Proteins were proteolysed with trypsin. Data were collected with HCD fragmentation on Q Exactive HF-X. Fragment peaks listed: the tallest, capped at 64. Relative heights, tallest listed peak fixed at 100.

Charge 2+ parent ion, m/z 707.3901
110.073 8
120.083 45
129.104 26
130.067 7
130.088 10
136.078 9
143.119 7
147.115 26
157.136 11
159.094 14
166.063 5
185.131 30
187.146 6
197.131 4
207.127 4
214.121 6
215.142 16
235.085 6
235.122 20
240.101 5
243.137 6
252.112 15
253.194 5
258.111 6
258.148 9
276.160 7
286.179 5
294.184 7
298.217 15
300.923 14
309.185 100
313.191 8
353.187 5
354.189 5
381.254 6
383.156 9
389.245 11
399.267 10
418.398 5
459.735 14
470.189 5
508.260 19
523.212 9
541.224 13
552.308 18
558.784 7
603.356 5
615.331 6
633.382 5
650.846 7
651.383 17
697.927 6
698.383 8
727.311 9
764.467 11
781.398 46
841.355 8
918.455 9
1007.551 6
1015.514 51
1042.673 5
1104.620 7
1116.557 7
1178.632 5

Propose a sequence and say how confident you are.
LALTPHPEGGFFK [99%]

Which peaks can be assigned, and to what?
110.073 imm H, 120.083 imm F, 129.104 y1-H2O, 130.088 y1-NH3, 147.115 y1, 157.136 a2, 185.131 b2, 187.146 internal-LT-CO, 197.131 internal-LT-H2O, 207.127 internal-PH-CO, 215.142 internal-LT, 235.122 internal-PH, 286.179 internal-ALT, 294.184 y2, 298.217 b3, 381.254 b4-H2O, 399.267 b4, 459.735 y8(2+), 508.260 y9(2+), 558.784 y10(2+), 615.331 y11(2+), 633.382 b6, 650.846 y12(2+), 698.383 precursor-H2O(2+), 781.398 y7, 918.455 y8, 1015.514 y9, 1116.557 y10
Another precursor seems to contribute: NHMSAWNTGNNEIVYLEK (3+), giving 252.112 b2, 276.160 y2, 383.156 b3, 389.245 y3, 470.189 b4, 541.224 b5, 552.308 y4, 651.383 y5, 727.311 b6, 764.467 y6, 841.355 b7, 1007.551 y8